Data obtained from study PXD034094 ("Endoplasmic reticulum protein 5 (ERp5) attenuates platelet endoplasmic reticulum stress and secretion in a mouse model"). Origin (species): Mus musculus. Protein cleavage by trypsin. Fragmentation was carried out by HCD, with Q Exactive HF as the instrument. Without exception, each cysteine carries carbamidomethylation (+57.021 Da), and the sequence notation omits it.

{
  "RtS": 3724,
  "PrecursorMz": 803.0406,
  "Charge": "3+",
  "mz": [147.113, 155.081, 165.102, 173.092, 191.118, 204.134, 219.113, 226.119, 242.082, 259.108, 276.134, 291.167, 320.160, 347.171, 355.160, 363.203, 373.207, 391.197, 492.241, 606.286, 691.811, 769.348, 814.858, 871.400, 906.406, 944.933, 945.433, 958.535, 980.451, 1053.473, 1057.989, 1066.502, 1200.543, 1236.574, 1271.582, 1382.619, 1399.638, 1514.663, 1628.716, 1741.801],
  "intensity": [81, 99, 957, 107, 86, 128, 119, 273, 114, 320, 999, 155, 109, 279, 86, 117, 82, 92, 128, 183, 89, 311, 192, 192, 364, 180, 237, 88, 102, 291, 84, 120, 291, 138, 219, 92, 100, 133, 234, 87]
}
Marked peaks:
  147.11 y1 +K
  204.13 y2 +G
  291.17 y3 +S
  492.24 y5 +SN
  606.29 y6 +N
  769.35 y7 +Y
  906.41 y8 +H
  1053.47 y9 +F
  1200.54 y10 +F
  1271.58 y11 +A
  1399.64 y12 +Q
  1514.66 y13 +D
  1628.72 y14 +N
  814.86 y14++
  1741.80 y15 +L
  871.40 y15++
  944.93 y16++ +F
  980.45 y17++ +A
  1066.50 y19++ +AT
  276.13 b2 +FQ
  347.17 b3 +A
  1382.62 y12-NH3
  691.81 y12-NH3++
  1057.99 y19-NH3++
  259.11 b2-NH3
  155.08 internal AT-H2O
  173.09 internal AT
  191.12 internal AF-CO
  219.11 internal AF
  320.16 internal TAF
  391.20 internal ATAF
  945.43 y16++ isotope
First choice: FQATAFLNDQAFFHYNSNSGK
ID confidence: 0.99
Chemical formula: C110H151N29O33
Calculated mass: 2406.1029 Da
Precursor error: -1.2 ppm
Backbone bonds with an ion: 18 of 20
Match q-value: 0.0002
Protein: Zinc-alpha-2-glycoprotein (Azgp1, Q64726)
Location: 42-62
Species: Mus musculus
Neutral mass: 2406.100 Da
Stretches of unproven order: F1-Q2, S17-N18